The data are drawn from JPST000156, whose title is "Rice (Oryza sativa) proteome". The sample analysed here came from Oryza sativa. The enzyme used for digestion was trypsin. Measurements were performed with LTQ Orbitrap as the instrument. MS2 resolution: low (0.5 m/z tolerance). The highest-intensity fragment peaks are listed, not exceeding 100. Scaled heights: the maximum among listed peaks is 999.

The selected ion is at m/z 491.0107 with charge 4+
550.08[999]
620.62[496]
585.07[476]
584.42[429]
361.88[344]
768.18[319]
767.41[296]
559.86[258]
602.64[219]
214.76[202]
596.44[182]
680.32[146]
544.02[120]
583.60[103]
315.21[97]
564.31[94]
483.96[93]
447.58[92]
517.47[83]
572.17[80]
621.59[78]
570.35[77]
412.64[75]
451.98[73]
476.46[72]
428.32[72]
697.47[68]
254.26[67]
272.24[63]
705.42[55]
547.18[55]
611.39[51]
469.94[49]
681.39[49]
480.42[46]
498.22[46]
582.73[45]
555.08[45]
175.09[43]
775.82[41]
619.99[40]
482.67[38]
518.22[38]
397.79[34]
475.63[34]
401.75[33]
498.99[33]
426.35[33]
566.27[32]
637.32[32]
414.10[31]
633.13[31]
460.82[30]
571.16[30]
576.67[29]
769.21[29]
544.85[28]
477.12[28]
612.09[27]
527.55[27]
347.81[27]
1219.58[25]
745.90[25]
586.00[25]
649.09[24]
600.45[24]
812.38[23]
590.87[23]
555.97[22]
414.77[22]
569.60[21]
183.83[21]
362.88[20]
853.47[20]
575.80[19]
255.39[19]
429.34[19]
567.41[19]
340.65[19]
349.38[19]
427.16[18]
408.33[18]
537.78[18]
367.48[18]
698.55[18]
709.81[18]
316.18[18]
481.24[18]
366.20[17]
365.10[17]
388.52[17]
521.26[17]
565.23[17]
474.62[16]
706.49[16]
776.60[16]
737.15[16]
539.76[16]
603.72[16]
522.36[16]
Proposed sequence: SARPPGRPFGSGPPGDRPR, probability 0.99
Molecular formula: C84H133N31O24 | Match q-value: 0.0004 | Protein's organism: Oryza sativa
Ions assigned:
y1 175.09
y3²⁺ 214.76
b3 315.21
b7²⁺ 361.88
y3 428.32
y3+i 429.34
y9²⁺ 469.94
b9²⁺ 483.96
y10²⁺ 498.22
y15³⁺ 517.47
y16³⁺ 550.08
b17³⁺ 564.31
b6 566.27
y11²⁺ 572.17
b12²⁺ 584.42
b18³⁺ 596.44
y5 600.45
y12²⁺ 620.62
y6-NH3 680.32
y6 697.47
y6+i 698.55
b7-NH3 705.42
b7-NH3+i 706.49
b16²⁺ 767.41